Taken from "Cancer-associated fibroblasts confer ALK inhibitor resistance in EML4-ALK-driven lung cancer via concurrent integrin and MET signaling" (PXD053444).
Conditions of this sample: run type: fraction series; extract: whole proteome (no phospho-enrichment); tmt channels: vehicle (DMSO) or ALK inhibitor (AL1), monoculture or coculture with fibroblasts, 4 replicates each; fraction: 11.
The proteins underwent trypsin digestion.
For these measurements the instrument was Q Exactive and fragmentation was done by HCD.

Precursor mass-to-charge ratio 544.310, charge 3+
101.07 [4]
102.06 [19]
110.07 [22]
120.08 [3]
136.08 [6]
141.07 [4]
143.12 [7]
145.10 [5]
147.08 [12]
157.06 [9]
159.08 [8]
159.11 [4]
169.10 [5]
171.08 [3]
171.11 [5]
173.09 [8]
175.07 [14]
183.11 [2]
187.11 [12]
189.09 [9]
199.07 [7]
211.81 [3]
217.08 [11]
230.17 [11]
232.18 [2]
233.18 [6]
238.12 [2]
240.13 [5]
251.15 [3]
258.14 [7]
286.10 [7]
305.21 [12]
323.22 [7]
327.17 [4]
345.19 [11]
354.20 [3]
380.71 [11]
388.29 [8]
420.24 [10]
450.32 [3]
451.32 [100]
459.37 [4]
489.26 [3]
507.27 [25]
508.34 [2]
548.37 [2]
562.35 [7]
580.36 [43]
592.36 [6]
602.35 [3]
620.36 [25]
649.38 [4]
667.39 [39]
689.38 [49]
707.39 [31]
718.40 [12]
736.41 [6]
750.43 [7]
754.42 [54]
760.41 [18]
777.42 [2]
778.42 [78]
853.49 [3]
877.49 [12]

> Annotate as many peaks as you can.
m/z 451.32: y1 +K(tmtpro)
m/z 580.36: y2 +E
m/z 667.39: y3 +S
m/z 754.42: y4 +S
m/z 853.49: y5 +V
m/z 420.24: b1 +(tmtpro)-D
m/z 507.27: b2 +S
m/z 620.36: b3 +I
m/z 707.39: b4 +S
m/z 778.42: b5 +A
m/z 877.49: b6 +V
m/z 562.35: y2-H2O
m/z 649.38: y3-H2O
m/z 736.41: y4-H2O
m/z 489.26: b2-H2O
m/z 602.35: b3-H2O
m/z 689.38: b4-H2O
m/z 760.41: b5-H2O
m/z 592.36: a3
m/z 750.43: a5
m/z 141.07: internal SA-H2O
m/z 143.12: internal AV-CO
m/z 147.08: internal SS-CO
m/z 157.06: internal SS-H2O
m/z 159.08: internal SA
m/z 159.11: internal VS-CO
m/z 169.10: internal VS-H2O
m/z 171.11: internal AV
m/z 175.07: internal SS
m/z 187.11: internal VS
m/z 189.09: internal SE-CO
m/z 199.07: internal SE-H2O
m/z 217.08: internal SE
m/z 240.13: internal SAV-H2O
m/z 258.14: internal SAV
m/z 102.06: immonium E
m/z 305.21: cleaved tag

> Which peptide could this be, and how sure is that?
(tmtpro)-DSISAVSSEK(tmtpro), probability 0.99

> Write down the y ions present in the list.
y1, y2, y3, y4 and y5.

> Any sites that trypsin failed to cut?
It has none.

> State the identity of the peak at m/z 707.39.
The peak at m/z 707.39 is assigned to b4, which represents the first 4 residues (DSIS), charge 1+.